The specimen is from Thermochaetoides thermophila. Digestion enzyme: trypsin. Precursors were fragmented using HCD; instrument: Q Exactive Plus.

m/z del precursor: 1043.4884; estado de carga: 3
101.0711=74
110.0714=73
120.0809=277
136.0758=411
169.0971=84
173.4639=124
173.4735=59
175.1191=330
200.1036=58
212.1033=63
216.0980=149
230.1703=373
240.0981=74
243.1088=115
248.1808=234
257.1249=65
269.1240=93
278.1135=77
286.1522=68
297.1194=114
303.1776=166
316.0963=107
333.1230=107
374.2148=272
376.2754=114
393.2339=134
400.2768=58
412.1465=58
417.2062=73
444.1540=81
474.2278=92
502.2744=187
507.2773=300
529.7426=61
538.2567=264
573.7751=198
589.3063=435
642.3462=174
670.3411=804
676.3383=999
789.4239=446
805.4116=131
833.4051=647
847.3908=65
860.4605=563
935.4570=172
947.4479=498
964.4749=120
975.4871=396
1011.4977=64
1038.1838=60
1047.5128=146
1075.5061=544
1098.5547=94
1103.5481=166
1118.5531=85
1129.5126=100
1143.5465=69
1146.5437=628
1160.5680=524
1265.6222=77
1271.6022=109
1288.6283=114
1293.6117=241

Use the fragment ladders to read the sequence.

The precursor ion (m/z 1043.4884, charge 3+) has a neutral mass of 3127.443 Da.

The y ladder begins at 19.018 (water plus a proton) and is read from the C-terminus:
y1 175.1191: +156.1013 = R
y2 303.1776: +128.0585 = Q
y3 374.2148: +71.0372 = A
y4 502.2744: +128.0596 = Q
y5 589.3063: +87.0319 = S
y6 676.3383: +87.0320 = S
y7 789.4239: +113.0856 = L/I
y8 860.4605: +71.0366 = A
y9 975.4871: +115.0266 = D
y10 1103.5481: +128.0610 = Q
y11 1160.5680: +57.0199 = G
y12 1288.6283: +128.0603 = Q
Beyond the last y ion, up to the whole peptide (MH+): 1839.82 = residues not identified by this step

In the b series, reading runs from the N-terminus and begins at a proton (1.007):
b1 393.2339: +392.2266 = Y with the terminal +229.16
b2 507.2773: +114.0434 = N
b3 670.3411: +163.0638 = Y
b4 833.4051: +163.0640 = Y
b5 947.4479: +114.0428 = N
b6 1075.5061: +128.0582 = Q
b7 1146.5437: +71.0376 = A
b8 1293.6117: +147.0680 = F

Between the cleavages of b 1293.6117 and y 1288.6283, by the precursor mass: 547.22 = residues not identified by this step

Combined: (tmt)-YNYYNQAF{547.22}QGQDALSSQAQR. These steps give only the mass of each gap. Each L may be isoleucine.

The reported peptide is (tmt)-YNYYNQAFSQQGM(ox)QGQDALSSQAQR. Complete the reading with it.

547.22: SQQGM(ox), 547.206 by calculation
The whole peptide comes to 3127.426 Da, against 3127.443 measured.

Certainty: 99%
Peak labels:
ion	m/z
Q immonium	101.07
F immonium	120.08
Y immonium	136.08
y1	175.12
int. QA	200.10
int. SQ	216.10
cleaved tag	230.17
int. NQ	243.11
int. QQ	257.12
int. NY	278.11
y2-17	286.15
y2	303.18
int. QGM(ox)	333.12
y3	374.21
b1	393.23
y4	502.27
b2	507.28
y5	589.31
a3	642.35
b3	670.34
y6	676.34
y7	789.42
a4	805.41
b4	833.41
y8	860.46
b5	947.45
y9	975.49
a6	1047.51
b6	1075.51
y10	1103.55
a7	1118.55
b7-17	1129.51
y11-17	1143.55
b7	1146.54
y11	1160.57
a8	1265.62
y12-17	1271.60
y12	1288.63
b8	1293.61